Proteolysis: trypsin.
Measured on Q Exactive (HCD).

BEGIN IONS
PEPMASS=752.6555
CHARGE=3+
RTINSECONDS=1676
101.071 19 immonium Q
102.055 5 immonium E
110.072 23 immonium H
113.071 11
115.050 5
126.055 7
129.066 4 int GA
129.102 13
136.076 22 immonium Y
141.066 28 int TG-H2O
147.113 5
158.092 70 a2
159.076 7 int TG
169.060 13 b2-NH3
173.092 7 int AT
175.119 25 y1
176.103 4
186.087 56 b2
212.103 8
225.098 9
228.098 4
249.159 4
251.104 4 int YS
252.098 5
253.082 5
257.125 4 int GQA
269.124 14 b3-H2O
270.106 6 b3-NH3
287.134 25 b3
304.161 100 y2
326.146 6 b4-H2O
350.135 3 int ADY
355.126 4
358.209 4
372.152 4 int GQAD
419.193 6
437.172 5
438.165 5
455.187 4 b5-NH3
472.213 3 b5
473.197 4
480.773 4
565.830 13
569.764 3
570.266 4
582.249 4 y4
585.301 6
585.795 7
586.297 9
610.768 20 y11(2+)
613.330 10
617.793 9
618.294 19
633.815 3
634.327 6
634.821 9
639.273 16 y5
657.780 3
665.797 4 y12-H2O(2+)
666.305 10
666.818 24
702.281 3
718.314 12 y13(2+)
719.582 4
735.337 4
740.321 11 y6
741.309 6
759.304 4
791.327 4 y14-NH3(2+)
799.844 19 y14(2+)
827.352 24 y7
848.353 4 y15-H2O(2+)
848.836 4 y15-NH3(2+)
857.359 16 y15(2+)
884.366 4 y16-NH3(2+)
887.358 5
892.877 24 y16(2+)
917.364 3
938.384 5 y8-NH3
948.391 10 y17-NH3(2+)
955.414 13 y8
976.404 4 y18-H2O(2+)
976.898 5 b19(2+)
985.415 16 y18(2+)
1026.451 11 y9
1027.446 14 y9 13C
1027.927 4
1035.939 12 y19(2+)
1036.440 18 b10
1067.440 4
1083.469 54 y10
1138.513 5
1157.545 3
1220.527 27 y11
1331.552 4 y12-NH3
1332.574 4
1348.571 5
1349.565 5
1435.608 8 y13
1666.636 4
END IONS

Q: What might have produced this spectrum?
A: NATGQADYSQHGAQSTGYDER - 99%